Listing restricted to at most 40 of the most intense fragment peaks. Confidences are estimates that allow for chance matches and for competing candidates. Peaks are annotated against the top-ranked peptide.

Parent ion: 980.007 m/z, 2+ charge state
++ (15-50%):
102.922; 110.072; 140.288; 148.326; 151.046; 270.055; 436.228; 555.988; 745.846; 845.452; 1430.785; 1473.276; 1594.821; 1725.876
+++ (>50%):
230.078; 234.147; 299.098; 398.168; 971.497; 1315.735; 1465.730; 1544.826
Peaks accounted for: 230.078 -> b2 | 234.147 -> y2 | 299.098 -> b3-H2O | 398.168 -> b4-H2O | 436.228 -> y4 | 845.452 -> y8 | 971.497 -> precursor-NH3++ | 1315.735 -> y12 | 1594.821 -> b15 | 1725.876 -> b16
Peptide: NDSVLDNLSRPQLAAMSK (confidence 90%)
Modified residues: none
Share of listed intensity explained: 58%
Backbone bonds with an ion: 6 of 17
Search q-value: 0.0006
Organism: Saccharomyces cerevisiae
Neutral mass: 1957.999 Da
Stretches of unproven order: N1-D2, S3-D6, N7-R10, P11-A14, S17-K18

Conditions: Sample from Saccharomyces cerevisiae. Sample details: material: mitochondria; genotype: wild type; method: Orbitrap Exploris 480, DDA positive mode. Peptides were produced with trypsin as the protease. Ion dissociation was performed by HCD.